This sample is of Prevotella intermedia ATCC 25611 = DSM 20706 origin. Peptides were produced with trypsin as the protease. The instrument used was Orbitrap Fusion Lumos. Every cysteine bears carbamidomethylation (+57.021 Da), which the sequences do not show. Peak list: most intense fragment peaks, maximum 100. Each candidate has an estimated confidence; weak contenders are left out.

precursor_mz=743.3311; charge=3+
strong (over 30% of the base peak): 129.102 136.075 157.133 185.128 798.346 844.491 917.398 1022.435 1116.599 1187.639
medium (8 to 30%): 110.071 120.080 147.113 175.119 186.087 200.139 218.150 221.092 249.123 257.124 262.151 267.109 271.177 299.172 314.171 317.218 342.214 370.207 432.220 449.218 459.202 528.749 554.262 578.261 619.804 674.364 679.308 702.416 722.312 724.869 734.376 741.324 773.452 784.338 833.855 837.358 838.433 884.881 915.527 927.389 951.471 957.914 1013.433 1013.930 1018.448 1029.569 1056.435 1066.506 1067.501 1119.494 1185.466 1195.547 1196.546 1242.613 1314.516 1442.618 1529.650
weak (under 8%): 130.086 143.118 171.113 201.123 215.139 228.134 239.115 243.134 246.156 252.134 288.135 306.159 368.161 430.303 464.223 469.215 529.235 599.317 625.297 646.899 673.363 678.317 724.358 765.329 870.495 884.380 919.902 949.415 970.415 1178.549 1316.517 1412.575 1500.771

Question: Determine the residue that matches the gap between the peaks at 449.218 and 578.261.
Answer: The gap equals 129.043 and corresponds to glutamate (E), which has a residue mass of 129.043.

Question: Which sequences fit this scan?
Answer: AIEFTHSKEEEEGYEE[+14.0157]MR, 85%; else AIEFTHSKEEEEGYE[+14.0157]EMR, 5%

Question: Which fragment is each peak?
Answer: y(1) = 175.119, y(2) = 306.159, y(3) = 449.218, y(4) = 578.261, y(5) = 741.324, y(6) = 798.346, y(7) = 927.389, y(8) = 1056.435, y(9) = 1185.466, y(10) = 1314.516, y(11) = 1442.618, y(12) = 1529.650, y(12)^2+ = 765.329, y(13)^2+ = 833.855, y(14)^2+ = 884.380, y(15)^2+ = 957.914, y(16)^2+ = 1022.435, b(2) = 185.128, b(3) = 314.171, y(16)-18^2+ = 1013.433, y(16)-17^2+ = 1013.930, a(2) = 157.133, imm. H = 110.071, imm. F = 120.080, imm. Y = 136.075, y(14)^2+ M+1 = 884.881

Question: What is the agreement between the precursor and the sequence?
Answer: We calculate m/z 743.3319, so the error is -1.1 ppm.